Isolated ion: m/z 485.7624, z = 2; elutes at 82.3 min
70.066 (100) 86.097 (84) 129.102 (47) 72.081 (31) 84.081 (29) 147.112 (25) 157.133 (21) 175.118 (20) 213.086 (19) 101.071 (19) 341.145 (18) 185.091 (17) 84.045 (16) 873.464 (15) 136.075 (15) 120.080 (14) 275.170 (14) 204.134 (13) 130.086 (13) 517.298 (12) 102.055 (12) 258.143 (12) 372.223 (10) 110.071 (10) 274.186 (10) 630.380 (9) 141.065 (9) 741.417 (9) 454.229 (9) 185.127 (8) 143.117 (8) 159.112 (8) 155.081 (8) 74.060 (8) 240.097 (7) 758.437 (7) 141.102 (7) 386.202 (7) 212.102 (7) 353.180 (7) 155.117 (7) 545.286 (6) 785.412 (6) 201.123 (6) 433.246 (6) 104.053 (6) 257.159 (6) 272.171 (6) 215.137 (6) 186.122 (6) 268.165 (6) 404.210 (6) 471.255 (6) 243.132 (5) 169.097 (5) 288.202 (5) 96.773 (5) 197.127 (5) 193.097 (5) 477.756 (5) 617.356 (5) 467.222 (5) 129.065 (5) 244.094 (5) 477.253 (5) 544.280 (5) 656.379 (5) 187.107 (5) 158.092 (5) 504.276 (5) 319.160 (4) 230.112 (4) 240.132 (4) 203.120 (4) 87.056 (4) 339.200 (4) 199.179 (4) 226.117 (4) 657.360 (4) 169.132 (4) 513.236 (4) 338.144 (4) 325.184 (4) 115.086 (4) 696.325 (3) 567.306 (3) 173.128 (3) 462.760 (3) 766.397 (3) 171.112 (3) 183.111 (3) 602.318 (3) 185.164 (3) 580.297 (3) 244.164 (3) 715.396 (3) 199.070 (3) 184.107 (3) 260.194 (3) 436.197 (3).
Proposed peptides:
1) PDQLLEQK (confidence 0.99)
Formula: C42H71N11O15 | Calculated monoisotopic mass: 969.5131 Da | Precursor mass error: -2.9 ppm | Share of listed intensity explained: 53% | Order taken from the database: none
Marked peaks:
Imm-P: 70.066
Imm-E-H2O: 84.045
Imm-K-NH3: 84.081
Imm-L/I: 86.097
Imm-Q: 101.071
Imm-E: 102.055
y1-H2O: 129.102
y1-NH3: 130.086
y1: 147.112
a2: 185.091
b2: 213.086
y2-H2O: 257.159
y2-NH3: 258.143
y2: 275.170
b3: 341.145
y3-H2O: 386.202
y3: 404.210
b4: 454.229
prec-NH3++: 477.253
prec-NH3++ M+1: 477.756
y4: 517.298
b5: 567.306
y5: 630.380
y6-NH3: 741.417
y6: 758.437
y7: 873.464

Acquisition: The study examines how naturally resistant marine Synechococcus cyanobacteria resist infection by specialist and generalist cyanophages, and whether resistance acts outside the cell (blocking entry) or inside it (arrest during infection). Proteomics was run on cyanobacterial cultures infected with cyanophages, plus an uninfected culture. Experimental condition: organism: Synechococcus; treatment: cyanophage infection. Enzymatic digestion was performed using trypsin. The fragmentation method was HCD, and the measurements were made on Q Exactive.